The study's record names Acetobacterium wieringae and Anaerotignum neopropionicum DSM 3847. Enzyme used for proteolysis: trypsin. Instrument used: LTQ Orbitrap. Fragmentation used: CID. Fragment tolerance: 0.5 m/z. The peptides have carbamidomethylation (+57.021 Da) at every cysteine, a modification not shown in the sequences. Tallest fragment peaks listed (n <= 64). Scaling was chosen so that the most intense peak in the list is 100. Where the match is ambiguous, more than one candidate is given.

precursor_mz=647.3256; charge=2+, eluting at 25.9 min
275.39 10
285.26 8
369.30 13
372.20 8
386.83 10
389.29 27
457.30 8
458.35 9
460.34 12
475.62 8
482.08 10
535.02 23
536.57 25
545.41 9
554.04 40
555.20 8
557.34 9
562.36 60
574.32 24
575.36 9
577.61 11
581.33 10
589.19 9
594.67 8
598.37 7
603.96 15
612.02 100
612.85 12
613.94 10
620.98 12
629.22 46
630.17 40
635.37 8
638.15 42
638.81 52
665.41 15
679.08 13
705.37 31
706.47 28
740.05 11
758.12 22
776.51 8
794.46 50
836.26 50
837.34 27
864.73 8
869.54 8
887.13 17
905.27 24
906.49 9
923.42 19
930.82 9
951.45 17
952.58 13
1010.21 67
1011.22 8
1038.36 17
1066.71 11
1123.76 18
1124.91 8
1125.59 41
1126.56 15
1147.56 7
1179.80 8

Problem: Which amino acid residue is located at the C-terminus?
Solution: Lysine, written K.

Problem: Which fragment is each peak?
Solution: 275.39 [y2], 389.29 [y3], 665.41 [y5], 794.46 [y6], 923.42 [y7], 1010.21 [y8], 1123.76 [y9], 562.36 [y9++], 629.22 [b6], 1147.56 [b10], 372.20 [y3-NH3], 905.27 [b8 or y7-H2O], 638.81 [prec-H2O++], 1011.22 [y8 iso1], 1124.91 [y9 iso1]

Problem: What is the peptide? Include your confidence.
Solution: GIISEEEFNQK
Probability correct: 0.90
Other possibilities: none

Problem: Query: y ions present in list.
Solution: y2, y3, y5, y6, y7, y8 and y9.

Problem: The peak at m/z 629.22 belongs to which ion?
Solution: At m/z 629.22 the ion is b6, which denotes the first 6 residues (GIISEE), charge 1+.

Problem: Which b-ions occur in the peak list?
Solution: b6 and b10.

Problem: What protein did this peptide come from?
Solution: SHOCT domain-containing protein (LNN31_16060, A0ABY6HCX8, Acetobacterium wieringae), residues 386 to 396 (shared; other genes: 2).